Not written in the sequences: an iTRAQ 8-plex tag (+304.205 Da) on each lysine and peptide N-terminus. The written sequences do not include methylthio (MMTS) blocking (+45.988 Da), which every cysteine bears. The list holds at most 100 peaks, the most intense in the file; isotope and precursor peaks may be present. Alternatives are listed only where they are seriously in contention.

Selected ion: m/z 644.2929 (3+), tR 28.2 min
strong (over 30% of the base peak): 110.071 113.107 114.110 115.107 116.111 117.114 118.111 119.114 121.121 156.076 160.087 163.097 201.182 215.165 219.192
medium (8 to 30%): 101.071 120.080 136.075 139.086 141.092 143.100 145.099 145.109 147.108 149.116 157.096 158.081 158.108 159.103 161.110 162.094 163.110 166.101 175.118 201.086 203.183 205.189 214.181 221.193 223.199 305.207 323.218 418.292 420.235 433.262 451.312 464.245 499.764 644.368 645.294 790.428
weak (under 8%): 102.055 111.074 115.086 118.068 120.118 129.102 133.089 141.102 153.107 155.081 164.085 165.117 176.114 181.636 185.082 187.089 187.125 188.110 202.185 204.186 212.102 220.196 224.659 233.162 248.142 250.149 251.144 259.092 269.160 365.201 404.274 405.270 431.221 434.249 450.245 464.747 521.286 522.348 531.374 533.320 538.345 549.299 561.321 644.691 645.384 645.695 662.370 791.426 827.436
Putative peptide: QQTQHAVEGDCDIH
ID confidence: more likely than not
Also possible: none
Neutral mass: 1929.857 Da
Fragment ions: [(101.071, "Imm-Q"), (102.055, "Imm-E"), (110.071, "Imm-H"), (111.074, "Imm-H 13C"), (113.107, "reporter"), (114.110, "reporter"), (115.107, "reporter"), (116.111, "reporter"), (117.114, "reporter"), (118.111, "reporter"), (119.114, "reporter"), (120.118, "reporter"), (121.121, "reporter"), (156.076, "y1+"), (269.160, "y2+"), (305.207, "cleaved tag"), (405.270, "a1+"), (433.262, "b1+"), (464.245, "b5++"), (464.747, "b5++ 13C"), (499.764, "b6++"), (549.299, "b7++"), (561.321, "b2+"), (662.370, "b3+"), (790.428, "b4+"), (791.426, "b4+ 13C")]

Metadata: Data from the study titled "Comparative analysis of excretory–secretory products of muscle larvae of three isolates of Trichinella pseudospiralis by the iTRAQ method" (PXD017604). Material from Trichinella pseudospiralis was analysed. Conditions of this sample: material: excretory-secretory products of muscle larvae; time: muscle larva stage; isolates mixed: USA, Australia, Russia (2 channels each). Cleavage enzyme: trypsin. Instrument: Q Exactive.